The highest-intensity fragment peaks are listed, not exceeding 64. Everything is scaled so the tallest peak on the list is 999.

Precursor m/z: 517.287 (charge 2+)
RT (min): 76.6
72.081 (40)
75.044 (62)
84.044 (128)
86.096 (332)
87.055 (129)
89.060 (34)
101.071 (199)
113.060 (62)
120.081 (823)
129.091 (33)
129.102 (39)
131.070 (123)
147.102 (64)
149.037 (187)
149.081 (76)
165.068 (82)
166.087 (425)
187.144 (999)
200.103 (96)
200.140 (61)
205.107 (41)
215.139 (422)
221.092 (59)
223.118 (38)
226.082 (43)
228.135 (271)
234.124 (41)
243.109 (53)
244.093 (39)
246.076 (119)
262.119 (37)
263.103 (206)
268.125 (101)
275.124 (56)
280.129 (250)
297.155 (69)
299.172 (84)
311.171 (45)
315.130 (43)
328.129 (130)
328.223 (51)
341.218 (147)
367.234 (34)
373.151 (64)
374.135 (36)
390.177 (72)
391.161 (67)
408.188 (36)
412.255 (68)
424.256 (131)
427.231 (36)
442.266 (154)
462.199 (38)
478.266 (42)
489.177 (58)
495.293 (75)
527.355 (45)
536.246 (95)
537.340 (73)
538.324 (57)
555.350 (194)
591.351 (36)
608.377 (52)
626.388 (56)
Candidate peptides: {"TIINLAQNF": "99%"}
Calculated mass: 1032.5604 Da; Intensity explained: 74%; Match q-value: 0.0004; Observed mass: 1032.559 Da; Residues the ladder does not order: T1-I2
Annotated peaks: y1+ = 166.087, y2+ = 280.129, y3+ = 408.188, b2+ = 215.139, b3+ = 328.223, b4+ = 442.266, b5+ = 555.350, b6+ = 626.388, y2-H2O+ = 262.119, y2-NH3+ = 263.103, y3-H2O+ = 390.177, y3-NH3+ = 391.161, y4-NH3+ = 462.199, b4-H2O+ = 424.256, b5-H2O+ = 537.340, b5-NH3+ = 538.324, b6-H2O+ = 608.377, a2+ = 187.144, a5+ = 527.355, internal-AQ = 200.103, internal-IN-CO = 200.140, internal-IN = 228.135, internal-QN = 243.109, internal-NLA = 299.172, internal-IIN = 341.218, internal-INLA = 412.255, internal-NLAQ = 427.231, imm(Q-NH3) = 84.044, imm(L/I) = 86.096, imm(N) = 87.055, imm(Q) = 101.071, imm(F) = 120.081

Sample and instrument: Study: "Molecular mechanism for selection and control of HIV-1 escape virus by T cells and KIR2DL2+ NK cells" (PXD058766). The study's record names Homo sapiens and Human immunodeficiency virus 1. The sample: strain: CD4.221-C*12:02; material: B lymphoblastoid cells; treatment: HIV-1 NL4-3 PolV472A infection; genotype: virus Pol V472A mutant; time: 3 days post infection; extract: HLA class I peptides (W6/32 immunoprecipitation); fraction: even fraction pool. Digestion protocol: none (no protease). Mass spectrometer: Q Exactive HF.